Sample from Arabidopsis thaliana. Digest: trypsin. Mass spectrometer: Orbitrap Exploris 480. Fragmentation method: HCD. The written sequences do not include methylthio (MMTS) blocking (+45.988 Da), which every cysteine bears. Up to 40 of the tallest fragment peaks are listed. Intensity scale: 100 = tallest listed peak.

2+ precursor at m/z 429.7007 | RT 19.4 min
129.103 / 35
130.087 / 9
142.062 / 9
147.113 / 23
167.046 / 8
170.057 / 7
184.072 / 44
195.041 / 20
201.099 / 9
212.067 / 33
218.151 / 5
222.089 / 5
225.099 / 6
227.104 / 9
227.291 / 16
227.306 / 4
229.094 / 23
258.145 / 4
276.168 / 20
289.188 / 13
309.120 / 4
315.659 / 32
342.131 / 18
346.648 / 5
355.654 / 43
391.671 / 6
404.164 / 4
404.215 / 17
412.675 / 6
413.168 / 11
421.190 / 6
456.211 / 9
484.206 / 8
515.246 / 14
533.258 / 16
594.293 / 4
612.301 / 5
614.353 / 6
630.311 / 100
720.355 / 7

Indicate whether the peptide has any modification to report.
No, none.

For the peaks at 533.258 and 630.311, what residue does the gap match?
For a gap of 97.053, the match is proline (P), with residue mass 97.053.

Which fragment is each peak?
y1 147.113
y2 218.151
y3 289.188
y4 404.215
y5 533.258
y6 630.311
y6++ 315.659
b2 229.094
y1-H2O 129.103
y1-NH3 130.087
y5-H2O 515.246
y6-H2O 612.301
b2-NH3 212.067
b3-NH3 309.120
a2 201.099
prec-NH3++ 421.190
int PE 227.104
int PED 342.131
int PEDA 413.168
int PEDAA 484.206

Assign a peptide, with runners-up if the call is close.
NNPEDAAK
Certainty: 99%